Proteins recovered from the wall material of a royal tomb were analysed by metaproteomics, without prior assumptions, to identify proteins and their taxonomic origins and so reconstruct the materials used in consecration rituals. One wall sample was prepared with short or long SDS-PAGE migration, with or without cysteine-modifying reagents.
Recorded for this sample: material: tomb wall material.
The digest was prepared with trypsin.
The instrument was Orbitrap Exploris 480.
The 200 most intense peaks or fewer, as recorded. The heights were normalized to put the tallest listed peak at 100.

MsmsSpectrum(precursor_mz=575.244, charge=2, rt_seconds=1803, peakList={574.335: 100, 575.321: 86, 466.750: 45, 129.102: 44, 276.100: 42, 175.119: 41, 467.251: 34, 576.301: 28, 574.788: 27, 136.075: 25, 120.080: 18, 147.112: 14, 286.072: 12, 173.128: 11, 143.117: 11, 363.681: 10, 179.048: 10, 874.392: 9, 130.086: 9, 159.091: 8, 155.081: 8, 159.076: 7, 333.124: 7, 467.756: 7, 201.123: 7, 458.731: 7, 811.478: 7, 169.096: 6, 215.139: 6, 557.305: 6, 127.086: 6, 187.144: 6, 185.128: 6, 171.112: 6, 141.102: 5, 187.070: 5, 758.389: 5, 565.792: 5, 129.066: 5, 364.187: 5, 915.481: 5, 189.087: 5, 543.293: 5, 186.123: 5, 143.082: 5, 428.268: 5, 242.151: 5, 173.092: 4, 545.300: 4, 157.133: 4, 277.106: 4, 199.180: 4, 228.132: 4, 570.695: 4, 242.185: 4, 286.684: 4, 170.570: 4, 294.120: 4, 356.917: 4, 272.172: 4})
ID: KLWDNC[Carbamidomethyl]GPC[Carbamidomethyl] (confidence 0.99)
Mods: carbamidomethylation on C6 and carbamidomethylation on C9 | Intensity explained: 12% | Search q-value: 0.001 | Stretches of unproven order: K1-L2, N5-C6
Labelled peaks: 159.091 (imm. W) | 179.048 (y1+) | 242.185 (b2+) | 276.100 (y2+) | 277.106 (y2+ isotope) | 333.124 (y3+) | 428.268 (b3+) | 543.293 (b4+) | 874.392 (b7+)